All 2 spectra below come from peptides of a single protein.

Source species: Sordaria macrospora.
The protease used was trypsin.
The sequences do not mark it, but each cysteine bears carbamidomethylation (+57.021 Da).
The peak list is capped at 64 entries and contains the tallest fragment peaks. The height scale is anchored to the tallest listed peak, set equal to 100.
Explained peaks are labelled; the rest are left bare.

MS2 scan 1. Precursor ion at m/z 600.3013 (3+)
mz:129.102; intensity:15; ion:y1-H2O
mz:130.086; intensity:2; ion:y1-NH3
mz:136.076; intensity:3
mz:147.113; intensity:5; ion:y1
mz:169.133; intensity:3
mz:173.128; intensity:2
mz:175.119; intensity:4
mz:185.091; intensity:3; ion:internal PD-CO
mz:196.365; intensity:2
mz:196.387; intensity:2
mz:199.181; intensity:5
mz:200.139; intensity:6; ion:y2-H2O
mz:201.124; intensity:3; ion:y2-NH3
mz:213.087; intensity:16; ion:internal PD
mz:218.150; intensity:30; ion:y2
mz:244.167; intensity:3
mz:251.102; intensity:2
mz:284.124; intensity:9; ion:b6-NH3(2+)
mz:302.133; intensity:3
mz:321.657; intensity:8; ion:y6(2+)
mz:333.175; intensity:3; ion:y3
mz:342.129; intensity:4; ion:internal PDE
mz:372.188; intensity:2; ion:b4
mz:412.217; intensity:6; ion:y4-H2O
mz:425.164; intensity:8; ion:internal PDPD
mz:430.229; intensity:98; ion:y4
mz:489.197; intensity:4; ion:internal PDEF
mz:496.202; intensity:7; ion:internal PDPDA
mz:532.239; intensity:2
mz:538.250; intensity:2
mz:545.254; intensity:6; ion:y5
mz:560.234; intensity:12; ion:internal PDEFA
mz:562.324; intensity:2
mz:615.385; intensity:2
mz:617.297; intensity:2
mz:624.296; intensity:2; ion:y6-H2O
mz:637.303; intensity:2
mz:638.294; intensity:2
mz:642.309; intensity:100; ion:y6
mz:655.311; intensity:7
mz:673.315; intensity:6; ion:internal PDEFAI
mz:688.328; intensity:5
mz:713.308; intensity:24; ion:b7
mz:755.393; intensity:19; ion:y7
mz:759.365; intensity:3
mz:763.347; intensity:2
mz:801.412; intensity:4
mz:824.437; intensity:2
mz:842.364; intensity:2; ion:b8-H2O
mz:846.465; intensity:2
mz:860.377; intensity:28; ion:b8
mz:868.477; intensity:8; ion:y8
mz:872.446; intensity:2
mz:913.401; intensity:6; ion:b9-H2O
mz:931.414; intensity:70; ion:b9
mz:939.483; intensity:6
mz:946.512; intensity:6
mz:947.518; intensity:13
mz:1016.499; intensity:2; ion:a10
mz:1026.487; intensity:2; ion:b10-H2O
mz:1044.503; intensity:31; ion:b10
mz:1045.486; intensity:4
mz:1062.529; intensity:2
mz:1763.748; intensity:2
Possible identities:
#1 GDAKPDEFAIIPDPDAK: 99%

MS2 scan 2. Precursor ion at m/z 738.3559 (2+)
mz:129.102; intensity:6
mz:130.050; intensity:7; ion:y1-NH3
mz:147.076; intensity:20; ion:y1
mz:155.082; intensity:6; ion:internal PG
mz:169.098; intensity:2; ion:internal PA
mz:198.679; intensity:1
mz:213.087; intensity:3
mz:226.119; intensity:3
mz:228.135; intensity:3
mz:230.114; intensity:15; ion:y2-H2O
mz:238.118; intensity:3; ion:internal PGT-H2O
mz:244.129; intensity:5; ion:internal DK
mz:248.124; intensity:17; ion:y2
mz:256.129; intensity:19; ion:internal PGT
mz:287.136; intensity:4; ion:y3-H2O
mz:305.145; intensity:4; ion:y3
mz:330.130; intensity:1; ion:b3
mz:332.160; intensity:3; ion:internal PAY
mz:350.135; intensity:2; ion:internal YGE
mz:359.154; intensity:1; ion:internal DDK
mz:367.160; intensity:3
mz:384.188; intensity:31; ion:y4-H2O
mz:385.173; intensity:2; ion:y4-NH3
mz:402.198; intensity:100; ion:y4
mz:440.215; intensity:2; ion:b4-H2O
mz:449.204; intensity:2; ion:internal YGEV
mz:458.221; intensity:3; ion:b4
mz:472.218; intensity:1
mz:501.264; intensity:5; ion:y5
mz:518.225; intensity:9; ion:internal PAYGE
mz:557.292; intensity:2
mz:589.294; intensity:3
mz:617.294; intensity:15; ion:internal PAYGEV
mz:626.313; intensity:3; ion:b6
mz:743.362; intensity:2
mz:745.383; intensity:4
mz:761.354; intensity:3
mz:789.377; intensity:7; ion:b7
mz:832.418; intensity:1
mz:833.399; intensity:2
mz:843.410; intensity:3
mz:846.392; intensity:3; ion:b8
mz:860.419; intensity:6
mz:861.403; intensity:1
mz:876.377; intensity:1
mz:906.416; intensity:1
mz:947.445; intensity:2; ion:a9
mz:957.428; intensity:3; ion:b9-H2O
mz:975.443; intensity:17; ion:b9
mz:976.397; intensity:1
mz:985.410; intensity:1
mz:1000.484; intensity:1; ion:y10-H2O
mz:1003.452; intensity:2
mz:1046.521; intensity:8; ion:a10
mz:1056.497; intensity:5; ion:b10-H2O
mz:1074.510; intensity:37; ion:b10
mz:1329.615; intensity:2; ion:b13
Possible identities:
#1 VDDKPAYGEVPGTQ: 99%

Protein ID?
Uncharacterized protein (SMACR_00628, A0A8S8ZR78).

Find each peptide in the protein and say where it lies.
VDDKPAYGEVPGTQ (58-71), GDAKPDEFAIIPDPDAK (78-94).

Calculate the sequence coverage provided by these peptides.
The coverage comes to 31 of 166 residues, or 19%.